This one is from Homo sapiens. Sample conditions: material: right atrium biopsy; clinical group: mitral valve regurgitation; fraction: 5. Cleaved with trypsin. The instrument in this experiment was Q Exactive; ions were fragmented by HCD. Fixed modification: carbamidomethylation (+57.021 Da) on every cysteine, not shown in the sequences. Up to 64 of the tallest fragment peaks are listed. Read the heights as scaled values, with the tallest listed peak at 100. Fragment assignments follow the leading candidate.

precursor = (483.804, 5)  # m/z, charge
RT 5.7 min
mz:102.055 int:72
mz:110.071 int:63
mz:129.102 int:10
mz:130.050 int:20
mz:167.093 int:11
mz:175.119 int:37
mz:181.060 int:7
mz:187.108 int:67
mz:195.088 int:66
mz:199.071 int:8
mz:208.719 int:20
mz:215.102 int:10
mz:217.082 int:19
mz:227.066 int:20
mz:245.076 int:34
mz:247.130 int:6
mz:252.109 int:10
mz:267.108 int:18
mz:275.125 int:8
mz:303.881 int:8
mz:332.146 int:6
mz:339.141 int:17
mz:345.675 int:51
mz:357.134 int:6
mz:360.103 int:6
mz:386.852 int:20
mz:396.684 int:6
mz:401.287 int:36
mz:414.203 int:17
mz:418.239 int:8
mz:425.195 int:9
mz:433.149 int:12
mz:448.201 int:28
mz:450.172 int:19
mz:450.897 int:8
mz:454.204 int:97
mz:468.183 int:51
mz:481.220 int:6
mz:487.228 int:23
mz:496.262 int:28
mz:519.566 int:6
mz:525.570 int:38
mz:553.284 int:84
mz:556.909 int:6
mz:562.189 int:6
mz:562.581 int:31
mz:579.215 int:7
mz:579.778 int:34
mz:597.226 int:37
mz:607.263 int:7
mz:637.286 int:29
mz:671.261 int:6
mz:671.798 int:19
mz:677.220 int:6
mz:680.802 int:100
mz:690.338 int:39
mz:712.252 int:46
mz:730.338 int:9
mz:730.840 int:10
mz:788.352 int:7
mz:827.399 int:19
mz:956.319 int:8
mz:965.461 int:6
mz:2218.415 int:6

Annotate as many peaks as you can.
175.119 y1; 496.262 y4; 553.284 y5; 690.338 y6; 345.675 y6²⁺; 827.399 y7; 414.203 y7²⁺; 579.778 y10²⁺; 386.852 y10³⁺; 637.286 y11²⁺; 425.195 y11³⁺; 680.802 y12²⁺; 454.204 y12³⁺; 730.338 y13²⁺; 487.228 y13³⁺; 525.570 y14³⁺; 195.088 b2; 252.109 b3; 339.141 b4; 468.183 b5; 597.226 b6; 712.252 b7; 956.319 b9; 671.798 y12-H2O²⁺; 450.172 b5-H2O; 579.215 b6-H2O; 167.093 a2; 187.108 int(VS); 199.071 int(SE-H2O); 215.102 int(DV); 217.082 int(SE); 227.066 int(ED-H2O); 245.076 int(ED); 247.130 int(HH-CO); 275.125 int(HH); 332.146 int(GHH); 360.103 int(DED); 102.055 imm. E; 110.071 imm. H; 730.840 y13²⁺ isotope

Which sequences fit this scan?
GHGSEEDEDVSDGHHHHGPSHR
Estimated confidence: 0.99
Lower-ranked matches: nothing close

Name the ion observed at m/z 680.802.
The peak at m/z 680.802 is assigned to y12²⁺, which represents the last 12 residues (SDGHHHHGPSHR), charge 2+.

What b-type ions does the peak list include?
b2, b3, b4, b5, b6, b7 and b9.

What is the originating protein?
Sarcoplasmic reticulum histidine-rich calcium-binding protein (HRC, P23327), residues 218 to 239.

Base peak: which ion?
m/z 680.802 represents y12²⁺, namely the last 12 residues (SDGHHHHGPSHR), charge 2+.